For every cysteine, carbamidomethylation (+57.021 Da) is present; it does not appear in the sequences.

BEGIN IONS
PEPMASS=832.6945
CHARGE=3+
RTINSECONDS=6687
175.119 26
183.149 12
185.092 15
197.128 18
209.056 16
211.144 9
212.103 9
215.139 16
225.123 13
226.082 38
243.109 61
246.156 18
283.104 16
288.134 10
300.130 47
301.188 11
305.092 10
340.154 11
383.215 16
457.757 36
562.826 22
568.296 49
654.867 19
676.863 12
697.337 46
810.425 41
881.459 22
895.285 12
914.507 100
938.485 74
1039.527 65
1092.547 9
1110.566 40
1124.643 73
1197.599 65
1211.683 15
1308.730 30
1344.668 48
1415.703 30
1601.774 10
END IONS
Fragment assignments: y1 +R = 175.119, y2 +A = 246.156, y3 +H = 383.215, y5 +GQ = 568.296, y6 +E = 697.337, y7 +L = 810.425, y8 +A = 881.459, y9 +G = 938.485, y10 +T = 1039.527, y11 +A = 1110.566, y12 +S = 1197.599, y13 +F = 1344.668, y14 +A = 1415.703, y15 +W = 1601.774, b2 +NQ = 243.109, b3 +G = 300.130, b8 = 895.285, y11-18 = 1092.547, b2-17 = 226.082, b3-17 = 283.104, int(CGS) = 305.092
Candidates:
  NQGMCGSCWAFSATGALEGQHAR (prob. 99%)
PTMs: only the fixed ones; Calculated monoisotopic mass: 2495.0529 Da; Bonds covered: 16 of 22; Protein match: Cathepsin L-like (cpl-1, O45734); Measured neutral mass: 2495.062 Da; Order not shown by the fragments: N1-Q2, M4-C8, G19-Q20

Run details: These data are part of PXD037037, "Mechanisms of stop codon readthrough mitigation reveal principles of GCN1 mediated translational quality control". Species listed for the study: Caenorhabditis elegans and Homo sapiens. Proteins were proteolysed with trypsin. Note that the data were acquired on Q Exactive HF with HCD fragmentation.